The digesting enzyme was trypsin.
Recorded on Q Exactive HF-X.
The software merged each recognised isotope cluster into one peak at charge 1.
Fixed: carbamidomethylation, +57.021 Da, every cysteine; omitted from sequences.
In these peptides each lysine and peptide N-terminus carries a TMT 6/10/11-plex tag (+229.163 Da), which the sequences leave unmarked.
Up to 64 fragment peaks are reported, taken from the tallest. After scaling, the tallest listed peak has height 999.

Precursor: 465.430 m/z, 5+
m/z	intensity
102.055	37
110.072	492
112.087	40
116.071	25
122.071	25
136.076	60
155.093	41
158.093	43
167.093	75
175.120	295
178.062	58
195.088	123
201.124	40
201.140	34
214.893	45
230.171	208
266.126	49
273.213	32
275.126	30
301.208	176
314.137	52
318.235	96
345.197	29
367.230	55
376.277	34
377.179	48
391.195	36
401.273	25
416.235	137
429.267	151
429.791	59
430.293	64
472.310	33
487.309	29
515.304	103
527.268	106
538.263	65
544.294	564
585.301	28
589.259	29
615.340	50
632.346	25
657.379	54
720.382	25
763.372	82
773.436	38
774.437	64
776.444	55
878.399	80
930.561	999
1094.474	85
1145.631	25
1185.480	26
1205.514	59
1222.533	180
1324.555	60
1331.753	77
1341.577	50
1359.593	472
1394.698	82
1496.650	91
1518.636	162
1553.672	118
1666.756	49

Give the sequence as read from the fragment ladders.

Precursor (5+) at m/z 465.430: neutral mass 2322.114 Da.

For the y series, read from the C-terminus and start from water plus a proton (19.018):
y1 175.120: +156.102 = R
y3 377.179: +202.059 = a gap that may be A + M, or D + S (this step gives no order)
y ion 763.372: +386.193 = a gap, not read here
y ion 878.399: +115.027 = D
y ion 1094.474: +216.075 = a gap that may be D + T, or E + S (this step gives no order)
y ion 1222.533: +128.059 = Q
y ion 1359.593: +137.060 = H
y ion 1496.650: +137.057 = H
y ion 1553.672: +57.022 = G
y ion 1666.756: +113.084 = L/I
Between the last y ion and the whole peptide (MH+): 656.36 = a gap, not read here

The b ions, taken from the N-terminus, build up from a proton (1.007):
b1 301.208: +300.201 = A with the terminal +229.16
b2 429.267: +128.059 = Q
b3 544.294: +115.027 = D
b4 657.379: +113.085 = L/I

What the steps support is AQDLLGHHQ[216.075 Da]D[386.193 Da][202.059 Da]R; they leave the rest open. Read L as L or I.

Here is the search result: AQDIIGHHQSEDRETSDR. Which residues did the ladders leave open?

SE weighs 216.075, for the gap of 216.075.
RET weighs 386.191, for the gap of 386.193.
SD weighs 202.059, for the gap of 202.059.
The peptide's calculated mass is 2322.115 Da.

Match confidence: high
Fragment annotation: 102.055 [imm. E]; 110.072 [imm. H]; 112.087 [imm. R-NH3]; 158.093 [y1-NH3]; 167.093 [internal-GH-CO]; 175.120 [y1]; 195.088 [internal-GH]; 230.171 [whole tag]; 266.126 [internal-HQ]; 273.213 [a1]; 275.126 [internal-HH]; 301.208 [b1]; 377.179 [y3]; 401.273 [a2]; 429.267 [b2]; 527.268 [b3-NH3]; 544.294 [b3]; 589.259 [y5-H2O]; 615.340 [b9^2]; 657.379 [b4]; 763.372 [y6]; 878.399 [y7]; 1094.474 [y9]; 1205.514 [y10-NH3]; 1222.533 [y10]; 1341.577 [y11-H2O]; 1359.593 [y11]; 1496.650 [y12]; 1553.672 [y13]; 1666.756 [y14]